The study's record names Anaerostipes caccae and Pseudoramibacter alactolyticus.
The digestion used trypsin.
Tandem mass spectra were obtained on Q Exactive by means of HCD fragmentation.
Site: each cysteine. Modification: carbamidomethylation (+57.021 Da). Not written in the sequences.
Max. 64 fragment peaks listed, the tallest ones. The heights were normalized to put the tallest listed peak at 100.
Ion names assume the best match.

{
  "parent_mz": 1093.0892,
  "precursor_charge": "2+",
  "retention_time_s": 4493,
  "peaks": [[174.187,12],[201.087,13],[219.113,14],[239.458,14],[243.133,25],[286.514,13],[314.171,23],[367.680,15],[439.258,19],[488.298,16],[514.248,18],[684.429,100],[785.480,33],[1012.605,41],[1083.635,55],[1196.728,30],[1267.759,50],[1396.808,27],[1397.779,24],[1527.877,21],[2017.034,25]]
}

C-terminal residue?
Residue: lysine (K).

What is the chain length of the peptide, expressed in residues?
Residue count: 20.

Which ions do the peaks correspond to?
684.429 [y6+], 785.480 [y7+], 1012.605 [y9+], 1083.635 [y10+], 1196.728 [y11+], 1267.759 [y12+], 1396.808 [y13+], 201.087 [b2+], 314.171 [b3+], 514.248 [b5+], 219.113 [internal AF], 243.133 [internal LE], 439.258 [internal PVLE]

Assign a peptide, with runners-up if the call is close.
EALEAFQEALANITPVLEVK
Confidence: 0.99